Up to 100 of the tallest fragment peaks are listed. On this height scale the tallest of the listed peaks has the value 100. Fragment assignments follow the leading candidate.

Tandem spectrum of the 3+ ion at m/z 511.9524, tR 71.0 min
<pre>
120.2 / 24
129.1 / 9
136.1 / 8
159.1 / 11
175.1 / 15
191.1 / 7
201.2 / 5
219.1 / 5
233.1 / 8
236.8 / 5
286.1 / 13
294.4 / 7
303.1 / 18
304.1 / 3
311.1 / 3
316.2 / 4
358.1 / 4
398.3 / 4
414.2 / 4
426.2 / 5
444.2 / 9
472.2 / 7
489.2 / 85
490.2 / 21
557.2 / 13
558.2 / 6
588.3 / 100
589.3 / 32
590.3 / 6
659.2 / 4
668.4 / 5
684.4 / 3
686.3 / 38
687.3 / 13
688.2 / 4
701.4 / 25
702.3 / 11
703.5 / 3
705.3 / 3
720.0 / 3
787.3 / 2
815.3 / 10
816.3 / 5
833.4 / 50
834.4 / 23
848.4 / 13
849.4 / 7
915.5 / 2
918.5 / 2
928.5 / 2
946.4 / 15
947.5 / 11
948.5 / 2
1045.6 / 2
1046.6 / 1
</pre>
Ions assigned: 120.2 is immonium F | 159.1 is immonium W | 175.1 is y1+ | 286.1 is y2-NH3+ | 303.1 is y2+ | 311.1 is b3-H2O+ | 426.2 is b4-H2O+ | 444.2 is b4+ | 472.2 is y3-NH3+ | 489.2 is y3+ | 490.2 is y3+ M+1 | 557.2 is b5+ | 558.2 is b5+ M+1 | 588.3 is y4+ | 589.3 is y4+ M+1 | 668.4 is b6-H2O+ | 684.4 is y5-NH3+ | 686.3 is b6+ | 687.3 is b6+ M+1 | 701.4 is y5+ | 702.3 is y5+ M+1 | 815.3 is b7-H2O+ | 816.3 is b7-H2O+ M+1 | 833.4 is b7+ | 834.4 is b7+ M+1 | 848.4 is y6+ | 849.4 is y6+ M+1 | 928.5 is b8-H2O+ | 946.4 is b8+ | 947.5 is b8+ M+1 | 1045.6 is b9+ | 1046.6 is b9+ M+1
Sequences that fit:
* KSIDLEFIVWQR [high, 99%]
Modifications: none | Elemental formula: C72H112N18O19 | Mass error: +0.2 ppm | Backbone bonds with an ion: 8 of 11 | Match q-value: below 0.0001 | Measured neutral mass: 1532.835 Da | Residues the ladder does not order: K1-D4

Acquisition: The peptides result from digestion with trypsin. Instrument and fragmentation method: Orbitrap Fusion, HCD. Fragment masses are of low resolution, good to about 0.5 m/z.